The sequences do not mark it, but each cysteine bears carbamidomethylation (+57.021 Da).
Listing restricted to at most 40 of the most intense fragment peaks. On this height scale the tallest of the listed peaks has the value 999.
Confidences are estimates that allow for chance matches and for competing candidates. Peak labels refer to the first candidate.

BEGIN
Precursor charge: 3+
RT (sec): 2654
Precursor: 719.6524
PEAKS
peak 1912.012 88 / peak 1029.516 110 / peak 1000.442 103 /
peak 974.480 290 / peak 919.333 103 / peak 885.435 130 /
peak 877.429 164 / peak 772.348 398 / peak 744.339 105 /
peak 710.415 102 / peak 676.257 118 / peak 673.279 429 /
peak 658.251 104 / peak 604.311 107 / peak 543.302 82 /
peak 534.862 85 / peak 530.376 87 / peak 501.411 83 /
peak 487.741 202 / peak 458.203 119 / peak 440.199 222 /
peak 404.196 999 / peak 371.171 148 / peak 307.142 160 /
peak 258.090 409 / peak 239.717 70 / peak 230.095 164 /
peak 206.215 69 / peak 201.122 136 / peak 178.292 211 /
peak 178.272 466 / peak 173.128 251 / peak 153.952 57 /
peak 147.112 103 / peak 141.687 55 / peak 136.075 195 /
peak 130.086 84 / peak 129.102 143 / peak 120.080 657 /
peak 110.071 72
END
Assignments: [(147.112, "y1 +K"), (307.142, "y2 +C"), (404.196, "y3 +P"), (604.311, "y5 +SI"), (877.429, "y7 +CL"), (974.480, "y8 +P"), (487.741, "y8++"), (201.122, "b2 +TV"), (676.257, "b6"), (129.102, "y1-H2O"), (130.086, "y1-NH3"), (658.251, "b6-H2O"), (919.333, "b8-H2O"), (173.128, "a2"), (230.095, "int(PC-CO)"), (258.090, "int(PC)"), (371.171, "int(PCL)"), (458.203, "int(PCLS)"), (120.080, "imm F")]
Ranking:
- TVGCEECTVFPCLSIPCK (confidence 0.90)
Formula: C90H145N23O30S4; Calculated mass: 2155.9411 Da; Error: -2.6 ppm; Matched intensity: 58%; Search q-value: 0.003; Protein: Metalloproteinase inhibitor 1 (TIMP1, P01033); Location: 144-161; Taxon: Homo sapiens; Residues whose order the peaks leave open: T1-V2, G3-E6, C7-F10, C12-L13, S14-I15

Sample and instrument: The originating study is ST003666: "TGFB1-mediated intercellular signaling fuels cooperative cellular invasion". Species: Homo sapiens. Sample conditions: material: conditioned medium; strain: follower subpopulation. The peptides come from proteins digested with trypsin. Instrument used: Thermo Orbitrap Fusion Lumos Tribrid. Fragmentation used: HCD.